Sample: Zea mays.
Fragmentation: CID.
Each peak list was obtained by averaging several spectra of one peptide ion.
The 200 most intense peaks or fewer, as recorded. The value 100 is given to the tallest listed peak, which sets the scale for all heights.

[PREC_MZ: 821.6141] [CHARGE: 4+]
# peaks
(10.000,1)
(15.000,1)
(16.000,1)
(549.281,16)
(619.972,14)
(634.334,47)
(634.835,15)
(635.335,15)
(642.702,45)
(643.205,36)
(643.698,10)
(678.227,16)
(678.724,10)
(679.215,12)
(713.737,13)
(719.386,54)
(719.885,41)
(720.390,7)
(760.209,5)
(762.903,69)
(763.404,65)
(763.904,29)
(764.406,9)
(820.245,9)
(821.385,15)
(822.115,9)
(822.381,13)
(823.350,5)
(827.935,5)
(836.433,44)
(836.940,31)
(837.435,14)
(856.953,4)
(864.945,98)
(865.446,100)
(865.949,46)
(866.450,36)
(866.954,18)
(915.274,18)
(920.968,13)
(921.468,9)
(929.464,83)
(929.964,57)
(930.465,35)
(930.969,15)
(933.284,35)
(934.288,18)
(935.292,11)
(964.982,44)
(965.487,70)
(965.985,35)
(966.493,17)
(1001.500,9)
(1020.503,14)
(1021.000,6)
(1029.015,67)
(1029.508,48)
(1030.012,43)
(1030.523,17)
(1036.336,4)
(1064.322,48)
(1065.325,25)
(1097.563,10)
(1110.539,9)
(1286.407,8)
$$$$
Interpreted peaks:
1097.563	y(11)
549.281	y(11)++
634.334	y(13)++ +GL
719.386	y(15)++ +GL
762.903	y(16)++ +S
836.433	y(17)++ +F
864.945	y(18)++ +G
929.464	y(19)++ +E
964.982	y(20)++ +A
1029.015	y(22)++ +GA
1110.539	y(23)++ +Y
933.284	b(8)
1064.322	b(9) +M
1020.503	y(22)-NH3++
915.274	b(8)-H2O
1036.336	a(9)
634.835	y(13)++ isotope
635.335	y(13)++ 2nd isotope
719.885	y(15)++ isotope
720.390	y(15)++ 2nd isotope
763.404	y(16)++ isotope
763.904	y(16)++ 2nd isotope
764.406	y(16)++ 3rd isotope
836.940	y(17)++ isotope
837.435	y(17)++ 2nd isotope
865.446	y(18)++ isotope
865.949	y(18)++ 2nd isotope
866.450	y(18)++ 3rd isotope
929.964	y(19)++ isotope
930.465	y(19)++ 2nd isotope
930.969	y(19)++ 3rd isotope
934.288	b(8) isotope
935.292	b(8) 2nd isotope
965.487	y(20)++ isotope
965.985	y(20)++ 2nd isotope
966.493	y(20)++ 3rd isotope
1021.000	y(22)-NH3++ isotope
1029.508	y(22)++ isotope
1030.012	y(22)++ 2nd isotope
1030.523	y(22)++ 3rd isotope
1065.325	b(9) isotope
Sequences that fit:
1. EVDDEDDDMYGAAEGFSGLGLGLGLGHGHGHR 90%
PTMs: none; Elemental formula: C138H203N41O51S; Cleavages seen: 11 of 31; Residues the ladder does not order: E1-D8, G11-A12, G18-L19, G20-L21, G22-R32